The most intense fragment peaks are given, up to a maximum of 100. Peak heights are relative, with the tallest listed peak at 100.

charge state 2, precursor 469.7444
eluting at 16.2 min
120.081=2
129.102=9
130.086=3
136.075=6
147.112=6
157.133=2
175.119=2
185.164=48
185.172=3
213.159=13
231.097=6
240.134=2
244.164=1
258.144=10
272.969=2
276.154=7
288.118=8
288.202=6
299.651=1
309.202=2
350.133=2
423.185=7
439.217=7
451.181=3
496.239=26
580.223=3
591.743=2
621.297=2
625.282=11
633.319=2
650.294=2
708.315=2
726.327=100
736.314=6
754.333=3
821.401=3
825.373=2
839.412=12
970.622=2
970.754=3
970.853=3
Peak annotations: 726.327 y6, 185.164 a2, 496.239 y4, 213.159 b2, 839.412 y7, 625.282 y5, 258.144 y2-H2O, 129.102 y1-H2O, 288.118 int(TEG), 276.154 y2, 439.217 y3, 231.097 int(TE), 147.112 y1, 136.075 imm Y, 451.181 int(TEGY), 130.086 y1-NH3, 821.401 y7-H2O, 708.315 y6-H2O, 350.133 int(EGY)
Top candidate: VITEGYEK
ID confidence: 99%
Modified residues: none
Elemental formula: C42H67N9O15
Theoretical neutral mass: 937.4757 Da
Error: -1.5 ppm
Matched intensity: 82%
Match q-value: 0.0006
Neutral mass: 937.474 Da

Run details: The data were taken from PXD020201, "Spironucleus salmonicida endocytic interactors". Source species: Spironucleus salmonicida. Native anti-HA co-immunoprecipitation from wild-type and HA-CHC transgenic S. salmonicida trophozoites without cross-linking; SDS-PAGE, Instant blue staining, in-gel trypsin digestion; label-free LC-MS/MS on Orbitrap Fusion Lumos; Scaffold spectral-count filtering. Sample details: extract: native anti-HA co-immunoprecipitation eluate. Proteolysis: trypsin. The instrument was Orbitrap Fusion Lumos.